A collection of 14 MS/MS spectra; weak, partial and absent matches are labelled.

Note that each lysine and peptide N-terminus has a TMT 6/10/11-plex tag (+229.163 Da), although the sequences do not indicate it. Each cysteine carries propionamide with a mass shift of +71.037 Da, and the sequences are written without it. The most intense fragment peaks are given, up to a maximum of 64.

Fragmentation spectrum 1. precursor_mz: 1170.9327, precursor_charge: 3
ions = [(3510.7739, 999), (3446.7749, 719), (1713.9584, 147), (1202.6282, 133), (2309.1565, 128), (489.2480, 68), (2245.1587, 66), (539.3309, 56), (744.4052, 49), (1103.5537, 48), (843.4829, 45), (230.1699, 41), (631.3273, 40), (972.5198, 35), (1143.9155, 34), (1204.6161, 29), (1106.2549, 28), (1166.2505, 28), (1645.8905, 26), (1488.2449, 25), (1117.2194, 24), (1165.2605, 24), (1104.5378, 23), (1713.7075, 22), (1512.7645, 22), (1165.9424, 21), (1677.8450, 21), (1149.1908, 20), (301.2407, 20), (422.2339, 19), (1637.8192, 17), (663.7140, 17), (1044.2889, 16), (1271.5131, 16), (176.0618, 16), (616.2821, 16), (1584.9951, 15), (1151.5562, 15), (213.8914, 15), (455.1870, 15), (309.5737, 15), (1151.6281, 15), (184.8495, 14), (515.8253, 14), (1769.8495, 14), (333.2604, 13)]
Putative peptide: SGDAAIVEMVPGKPM(ox)CVESFSQYPPLGR
Reliability: 0.90
PTMs: oxidation on M15
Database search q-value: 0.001
Measured neutral mass: 3509.776 Da
Order not fixed by the main ion series: S1-D3, P11-K13, P14-Y23, P24-R28
Annotated peaks:
* 3510.7739 = p
* 1713.9584 = b13
* 1202.6282 = b10
* 2309.1565 = y18
* 489.2480 = b3
* 2245.1587 = y18-CH4SO
* 539.3309 = y5
* 744.4052 = b6
* 1103.5537 = b9
* 843.4829 = b7
* 230.1699 = tag ion
* 631.3273 = b5
* 972.5198 = b8
* 1204.6161 = y19++
* 1165.2605 = p-NH3+++

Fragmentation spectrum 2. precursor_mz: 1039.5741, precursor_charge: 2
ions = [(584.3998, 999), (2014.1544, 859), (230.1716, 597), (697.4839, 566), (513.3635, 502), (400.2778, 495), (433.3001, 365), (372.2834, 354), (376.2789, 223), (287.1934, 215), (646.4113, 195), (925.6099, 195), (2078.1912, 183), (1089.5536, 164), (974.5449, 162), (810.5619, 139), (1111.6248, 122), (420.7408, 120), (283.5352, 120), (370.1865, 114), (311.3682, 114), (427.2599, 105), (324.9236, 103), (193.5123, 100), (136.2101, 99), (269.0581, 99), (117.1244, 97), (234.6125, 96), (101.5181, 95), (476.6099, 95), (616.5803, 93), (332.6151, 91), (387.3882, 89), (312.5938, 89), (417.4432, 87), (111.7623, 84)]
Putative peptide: GIIAILDDACM(ox)NVGK
Reliability: 0.99
PTMs: oxidation on M11
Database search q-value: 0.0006
Measured neutral mass: 2077.134 Da
Order not fixed by the main ion series: D7-M11, N12-V13
Annotated peaks:
* 584.3998 = b4
* 230.1716 = tag ion
* 697.4839 = b5
* 513.3635 = b3
* 400.2778 = b2
* 433.3001 = y2
* 372.2834 = a2
* 376.2789 = y1
* 287.1934 = b1
* 646.4113 = y4
* 810.5619 = b6

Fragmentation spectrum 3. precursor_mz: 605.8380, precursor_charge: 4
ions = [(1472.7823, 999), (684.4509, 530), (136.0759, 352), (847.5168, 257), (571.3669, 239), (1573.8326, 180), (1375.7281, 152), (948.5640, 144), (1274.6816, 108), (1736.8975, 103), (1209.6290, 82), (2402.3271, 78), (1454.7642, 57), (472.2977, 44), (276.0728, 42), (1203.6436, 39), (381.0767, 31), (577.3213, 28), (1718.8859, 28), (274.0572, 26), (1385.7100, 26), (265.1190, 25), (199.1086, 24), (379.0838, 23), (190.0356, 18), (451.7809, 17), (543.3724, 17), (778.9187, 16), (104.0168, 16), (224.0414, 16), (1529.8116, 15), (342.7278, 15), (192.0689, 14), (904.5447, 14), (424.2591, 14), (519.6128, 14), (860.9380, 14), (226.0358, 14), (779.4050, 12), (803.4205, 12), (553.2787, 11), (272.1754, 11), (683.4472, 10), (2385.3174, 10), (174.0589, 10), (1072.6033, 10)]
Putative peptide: IEVLYTPTAMIRPEPAHPR
Reliability: 0.99
PTMs: only the fixed ones
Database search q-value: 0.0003
Measured neutral mass: 2419.323 Da
Order not fixed by the main ion series: I1-E2, I11-R12, P13-E14, P15-H17, P18-R19
Annotated peaks:
* 1472.7823 = y13
* 684.4509 = b4
* 136.0759 = imm. Y
* 847.5168 = b5
* 571.3669 = b3
* 1573.8326 = y14
* 1375.7281 = y12
* 948.5640 = b6
* 1274.6816 = y11
* 1736.8975 = y15
* 1454.7642 = y13-H2O
* 472.2977 = b2
* 1203.6436 = y10
* 577.3213 = y5
* 1718.8859 = y15-H2O
* 265.1190 = int. YT
* 199.1086 = int. TP
* 543.3724 = a3
* 803.4205 = y7
* 272.1754 = y2
* 1072.6033 = y9

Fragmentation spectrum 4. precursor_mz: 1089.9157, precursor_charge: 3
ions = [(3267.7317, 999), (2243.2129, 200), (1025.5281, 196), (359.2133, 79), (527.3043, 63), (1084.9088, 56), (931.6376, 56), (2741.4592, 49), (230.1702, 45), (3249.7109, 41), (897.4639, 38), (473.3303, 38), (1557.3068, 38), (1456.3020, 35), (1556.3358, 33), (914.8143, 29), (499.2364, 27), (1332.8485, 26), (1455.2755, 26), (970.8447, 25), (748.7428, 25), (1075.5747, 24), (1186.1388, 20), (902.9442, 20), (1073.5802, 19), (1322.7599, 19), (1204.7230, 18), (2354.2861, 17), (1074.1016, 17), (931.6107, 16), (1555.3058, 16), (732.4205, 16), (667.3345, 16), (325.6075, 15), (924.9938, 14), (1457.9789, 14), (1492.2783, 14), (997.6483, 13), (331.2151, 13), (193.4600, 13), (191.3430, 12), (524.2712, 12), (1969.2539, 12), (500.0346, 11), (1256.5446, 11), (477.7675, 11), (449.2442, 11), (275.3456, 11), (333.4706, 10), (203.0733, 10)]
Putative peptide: EPAPCVQPPTVEANAMQTGDKTPK
Reliability: 0.90
PTMs: only the fixed ones
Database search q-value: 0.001
Measured neutral mass: 3266.725 Da
Order not fixed by the main ion series: P2-A3, P4-V6, P9-V11, E12-A15, M16-Q17, T18-D20, K21-T22, P23-K24
Annotated peaks:
* 3267.7317 = p
* 2243.2129 = y17
* 1025.5281 = b7
* 359.2133 = b1
* 527.3043 = b3
* 931.6376 = y4
* 2741.4592 = y21
* 230.1702 = tag ion
* 897.4639 = b6
* 473.3303 = y2
* 499.2364 = int. PCVQ
* 1455.2755 = y23++
* 1186.1388 = y18++
* 1073.5802 = y16++
* 1204.7230 = y7
* 732.4205 = y9++
* 924.9938 = y13++
* 331.2151 = a1
* 524.2712 = int. PPTVE

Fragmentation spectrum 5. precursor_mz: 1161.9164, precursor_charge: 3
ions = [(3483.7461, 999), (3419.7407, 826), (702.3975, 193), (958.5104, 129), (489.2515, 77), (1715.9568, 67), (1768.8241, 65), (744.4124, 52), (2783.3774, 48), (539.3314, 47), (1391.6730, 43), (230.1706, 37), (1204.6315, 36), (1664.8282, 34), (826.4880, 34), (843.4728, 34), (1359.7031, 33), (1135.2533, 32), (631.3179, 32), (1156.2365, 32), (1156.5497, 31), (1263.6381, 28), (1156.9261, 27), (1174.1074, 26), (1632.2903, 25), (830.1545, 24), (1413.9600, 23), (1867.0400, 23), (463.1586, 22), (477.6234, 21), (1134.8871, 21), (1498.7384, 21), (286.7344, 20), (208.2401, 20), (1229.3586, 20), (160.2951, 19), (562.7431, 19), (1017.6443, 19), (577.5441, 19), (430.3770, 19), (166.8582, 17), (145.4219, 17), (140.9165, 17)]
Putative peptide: SGDAAIVDM(ox)VPGKPMCVESFSDYPPLGR
Reliability: 0.90
PTMs: oxidation on M9
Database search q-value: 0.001
Measured neutral mass: 3482.727 Da
Order not fixed by the main ion series: S1-D3, M9-V10, P11-K13, P14-D22, P24-R28
Annotated peaks:
* 3483.7461 = p
* 702.3975 = y6
* 958.5104 = b8
* 489.2515 = b3
* 1715.9568 = b13
* 1768.8241 = y15
* 744.4124 = b6
* 539.3314 = y5
* 1391.6730 = b22++
* 230.1706 = tag ion
* 1204.6315 = b10
* 843.4728 = b7
* 631.3179 = b5
* 1156.2365 = p-NH3+++
* 1263.6381 = y20++

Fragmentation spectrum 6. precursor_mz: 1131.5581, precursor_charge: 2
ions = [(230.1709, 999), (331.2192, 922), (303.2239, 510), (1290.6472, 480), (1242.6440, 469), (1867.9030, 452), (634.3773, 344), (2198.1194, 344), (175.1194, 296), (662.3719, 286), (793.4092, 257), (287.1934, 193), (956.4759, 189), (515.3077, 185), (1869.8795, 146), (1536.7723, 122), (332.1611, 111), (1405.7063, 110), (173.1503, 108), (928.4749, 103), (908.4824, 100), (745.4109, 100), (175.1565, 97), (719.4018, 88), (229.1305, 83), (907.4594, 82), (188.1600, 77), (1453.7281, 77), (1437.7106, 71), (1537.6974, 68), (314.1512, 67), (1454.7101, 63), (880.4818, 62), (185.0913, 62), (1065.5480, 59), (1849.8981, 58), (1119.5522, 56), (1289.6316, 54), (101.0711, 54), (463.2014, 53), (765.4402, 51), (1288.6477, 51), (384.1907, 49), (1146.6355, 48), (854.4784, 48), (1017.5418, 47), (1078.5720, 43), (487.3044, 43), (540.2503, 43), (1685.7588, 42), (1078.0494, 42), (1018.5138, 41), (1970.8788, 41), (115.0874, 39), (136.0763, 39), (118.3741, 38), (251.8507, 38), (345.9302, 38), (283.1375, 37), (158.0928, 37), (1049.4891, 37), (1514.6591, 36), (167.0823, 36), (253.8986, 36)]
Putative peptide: TPSFM(ox)YPQGTSSSQMVLR
Reliability: 0.85
Could also be: other, 0.15
PTMs: oxidation on M5
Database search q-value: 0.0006
Measured neutral mass: 2261.102 Da
Order not fixed by the main ion series: P2-S3, P7-Q8, G9-T10, S11-L17
Annotated peaks:
* 230.1709 = tag ion
* 331.2192 = b1
* 303.2239 = a1
* 1290.6472 = y12
* 1867.9030 = y17-CH4SO
* 634.3773 = a4
* 175.1194 = y1
* 662.3719 = b4
* 515.3077 = b3
* 332.1611 = int. PSF
* 745.4109 = b5-CH4SO
* 907.4594 = y8
* 1453.7281 = y13
* 314.1512 = int. PSF-H2O
* 1065.5480 = y10
* 101.0711 = imm. Q
* 384.1907 = int. PQGT
* 487.3044 = a3
* 136.0763 = imm. Y
* 158.0928 = y1-NH3

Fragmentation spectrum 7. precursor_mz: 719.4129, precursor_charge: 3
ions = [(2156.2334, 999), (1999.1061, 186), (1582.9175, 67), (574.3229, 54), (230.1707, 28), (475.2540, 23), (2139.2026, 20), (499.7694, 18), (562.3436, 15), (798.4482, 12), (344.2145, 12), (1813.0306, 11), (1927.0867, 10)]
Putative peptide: NMVPQQALVIRDGEK
Reliability: 0.90
PTMs: only the fixed ones
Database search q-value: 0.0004
Measured neutral mass: 2155.217 Da
Order not fixed by the main ion series: P4-D12, G13-K15
Annotated peaks:
* 2156.2334 = p
* 1582.9175 = y12
* 574.3229 = b3
* 230.1707 = tag ion
* 475.2540 = b2
* 562.3436 = y3
* 344.2145 = b1
* 1813.0306 = y14

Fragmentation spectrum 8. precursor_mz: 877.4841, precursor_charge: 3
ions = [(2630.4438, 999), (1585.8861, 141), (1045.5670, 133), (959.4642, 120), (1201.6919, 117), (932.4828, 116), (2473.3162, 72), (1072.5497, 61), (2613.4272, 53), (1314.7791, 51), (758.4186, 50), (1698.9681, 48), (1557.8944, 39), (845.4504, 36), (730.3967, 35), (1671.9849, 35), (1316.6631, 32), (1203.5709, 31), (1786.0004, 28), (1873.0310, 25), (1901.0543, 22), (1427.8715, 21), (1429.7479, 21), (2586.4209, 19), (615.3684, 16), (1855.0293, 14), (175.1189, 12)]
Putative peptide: QGSRHHLSPRLFHEVVQAFR
Reliability: 0.55
Could also be: other, 0.45
Measured neutral mass: 2629.430 Da
Annotated peaks:
* 2630.4438 = p
* 1585.8861 = y13
* 1045.5670 = b7
* 932.4828 = b6
* 1698.9681 = y14
* 175.1189 = y1

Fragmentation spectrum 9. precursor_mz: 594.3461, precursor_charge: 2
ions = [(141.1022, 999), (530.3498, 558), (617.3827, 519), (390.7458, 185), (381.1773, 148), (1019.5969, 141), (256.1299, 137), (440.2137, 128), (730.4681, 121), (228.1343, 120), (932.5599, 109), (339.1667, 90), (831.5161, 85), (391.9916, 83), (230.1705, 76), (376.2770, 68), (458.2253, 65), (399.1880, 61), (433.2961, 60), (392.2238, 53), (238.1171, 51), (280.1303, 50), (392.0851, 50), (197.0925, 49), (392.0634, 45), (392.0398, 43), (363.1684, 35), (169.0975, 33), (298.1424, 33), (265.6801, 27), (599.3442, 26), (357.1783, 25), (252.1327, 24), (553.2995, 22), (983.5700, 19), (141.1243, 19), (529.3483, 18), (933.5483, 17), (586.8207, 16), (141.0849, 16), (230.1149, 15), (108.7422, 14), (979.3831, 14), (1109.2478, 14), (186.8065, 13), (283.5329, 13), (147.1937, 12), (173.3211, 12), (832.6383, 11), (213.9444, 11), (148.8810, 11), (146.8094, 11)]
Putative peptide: unassigned
Measured neutral mass: 1186.678 Da

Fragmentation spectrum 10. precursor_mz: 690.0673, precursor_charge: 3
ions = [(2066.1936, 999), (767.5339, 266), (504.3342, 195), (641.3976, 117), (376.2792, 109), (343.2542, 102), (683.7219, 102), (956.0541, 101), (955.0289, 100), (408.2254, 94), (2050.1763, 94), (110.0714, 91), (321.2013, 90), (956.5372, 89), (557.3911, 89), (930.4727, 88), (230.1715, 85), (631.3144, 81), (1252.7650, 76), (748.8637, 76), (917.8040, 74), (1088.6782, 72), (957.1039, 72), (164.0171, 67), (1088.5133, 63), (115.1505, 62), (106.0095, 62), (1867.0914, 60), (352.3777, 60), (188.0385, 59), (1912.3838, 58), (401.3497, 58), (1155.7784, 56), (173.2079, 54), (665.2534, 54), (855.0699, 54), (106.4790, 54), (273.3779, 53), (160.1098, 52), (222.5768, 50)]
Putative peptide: no confident match
Measured neutral mass: 2067.180 Da

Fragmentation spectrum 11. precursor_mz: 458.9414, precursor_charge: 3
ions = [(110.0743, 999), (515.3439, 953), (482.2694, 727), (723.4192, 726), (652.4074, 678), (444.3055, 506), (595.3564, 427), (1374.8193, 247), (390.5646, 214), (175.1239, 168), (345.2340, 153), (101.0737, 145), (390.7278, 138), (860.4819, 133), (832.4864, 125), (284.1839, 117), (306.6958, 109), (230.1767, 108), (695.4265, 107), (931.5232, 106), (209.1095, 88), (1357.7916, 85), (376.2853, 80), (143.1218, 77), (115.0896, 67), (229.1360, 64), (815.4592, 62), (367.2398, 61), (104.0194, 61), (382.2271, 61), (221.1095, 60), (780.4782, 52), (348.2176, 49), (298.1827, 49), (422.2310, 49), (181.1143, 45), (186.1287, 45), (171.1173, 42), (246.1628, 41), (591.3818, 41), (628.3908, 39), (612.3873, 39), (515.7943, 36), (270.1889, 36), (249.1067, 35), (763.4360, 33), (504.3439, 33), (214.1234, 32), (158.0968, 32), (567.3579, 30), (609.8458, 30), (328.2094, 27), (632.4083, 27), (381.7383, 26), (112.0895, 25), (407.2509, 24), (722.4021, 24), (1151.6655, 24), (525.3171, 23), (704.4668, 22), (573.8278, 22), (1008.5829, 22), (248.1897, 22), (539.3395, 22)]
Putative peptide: no peptide assigned
Measured neutral mass: 1373.802 Da

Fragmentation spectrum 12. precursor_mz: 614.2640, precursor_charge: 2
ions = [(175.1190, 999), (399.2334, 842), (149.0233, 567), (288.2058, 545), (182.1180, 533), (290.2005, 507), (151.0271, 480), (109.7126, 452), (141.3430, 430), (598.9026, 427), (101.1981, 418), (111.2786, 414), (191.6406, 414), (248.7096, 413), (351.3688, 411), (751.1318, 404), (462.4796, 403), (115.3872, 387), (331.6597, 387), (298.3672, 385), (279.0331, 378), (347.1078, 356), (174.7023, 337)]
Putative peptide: none found
Measured neutral mass: 1226.513 Da

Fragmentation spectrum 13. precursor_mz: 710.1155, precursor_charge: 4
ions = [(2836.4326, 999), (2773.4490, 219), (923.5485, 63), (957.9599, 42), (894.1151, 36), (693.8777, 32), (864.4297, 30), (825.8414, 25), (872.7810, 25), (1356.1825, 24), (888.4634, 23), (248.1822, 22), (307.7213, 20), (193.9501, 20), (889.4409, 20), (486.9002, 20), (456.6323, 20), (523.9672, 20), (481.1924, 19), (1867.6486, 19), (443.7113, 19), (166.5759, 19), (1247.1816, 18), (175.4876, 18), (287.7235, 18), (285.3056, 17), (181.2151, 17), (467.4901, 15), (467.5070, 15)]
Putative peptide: DENYINAVMQLGSIMEHCIK
Reliability: 0.55
Could also be: other, 0.45
Measured neutral mass: 2836.433 Da
Annotated peaks:
* 864.4297 = b5

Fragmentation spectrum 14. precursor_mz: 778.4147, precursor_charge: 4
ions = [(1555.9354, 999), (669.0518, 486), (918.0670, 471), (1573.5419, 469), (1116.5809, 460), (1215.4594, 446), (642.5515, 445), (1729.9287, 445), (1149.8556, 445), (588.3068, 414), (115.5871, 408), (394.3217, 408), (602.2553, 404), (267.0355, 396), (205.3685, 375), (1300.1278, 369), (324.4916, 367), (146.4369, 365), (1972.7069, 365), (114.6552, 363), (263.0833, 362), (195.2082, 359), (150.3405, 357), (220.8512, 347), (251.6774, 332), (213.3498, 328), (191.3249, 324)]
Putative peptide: unknown
Measured neutral mass: 3109.630 Da

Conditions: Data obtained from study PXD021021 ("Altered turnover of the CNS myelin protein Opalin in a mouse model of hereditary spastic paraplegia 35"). Origin (species): Mus musculus. Myelin purified from brain by sucrose gradient; acetone precipitation, DTT reduction, acrylamide alkylation, trypsin digestion, TMTsixplex labelling, OFFGEL fractionation (12 fractions), StageTip desalting; Easy-nLC C18 60 min gradient, Orbitrap Velos HCD top10. The protease here was trypsin. Recorded on LTQ Orbitrap Velos. Processing: isotope clusters collapsed and converted to charge 1; other peaks left as measured.